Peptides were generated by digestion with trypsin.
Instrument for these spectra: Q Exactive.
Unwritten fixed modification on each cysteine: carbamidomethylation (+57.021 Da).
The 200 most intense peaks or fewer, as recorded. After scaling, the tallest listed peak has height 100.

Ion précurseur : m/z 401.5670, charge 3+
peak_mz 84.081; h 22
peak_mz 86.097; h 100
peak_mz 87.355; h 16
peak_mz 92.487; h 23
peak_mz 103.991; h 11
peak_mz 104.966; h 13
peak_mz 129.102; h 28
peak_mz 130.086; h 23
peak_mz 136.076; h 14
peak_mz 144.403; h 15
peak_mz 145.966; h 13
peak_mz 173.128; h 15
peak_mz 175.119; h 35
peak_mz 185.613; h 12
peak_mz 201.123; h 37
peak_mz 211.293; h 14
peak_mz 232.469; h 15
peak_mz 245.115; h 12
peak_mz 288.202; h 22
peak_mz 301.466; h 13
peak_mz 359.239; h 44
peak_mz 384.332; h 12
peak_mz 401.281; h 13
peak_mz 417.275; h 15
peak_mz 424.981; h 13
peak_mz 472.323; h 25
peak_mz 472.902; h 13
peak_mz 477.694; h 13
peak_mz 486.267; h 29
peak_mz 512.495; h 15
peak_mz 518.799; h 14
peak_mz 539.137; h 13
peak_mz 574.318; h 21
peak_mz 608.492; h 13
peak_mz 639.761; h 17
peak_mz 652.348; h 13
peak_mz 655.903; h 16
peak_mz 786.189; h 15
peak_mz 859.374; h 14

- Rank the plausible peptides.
  SRLEASSLALR
ID confidence: high

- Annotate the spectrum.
  86.097: immonium L/I; 175.119: y1; 288.202: y2; 359.239: y3; 472.323: y4; 486.267: b4

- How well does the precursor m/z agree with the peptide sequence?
  Taking 401.5666 as the calculated m/z, the error equals +1.1 ppm.

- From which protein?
  IQ motif containing GTPase activating protein 2 (IQGAP2, A0A671TM12), residues 1131 to 1141.

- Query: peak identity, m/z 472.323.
  The ion y4 accounts for m/z 472.323: the last 4 residues (LALR), charge 1+.

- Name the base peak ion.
  It is immonium L/I at m/z 86.097: the immonium ion of leucine or isoleucine.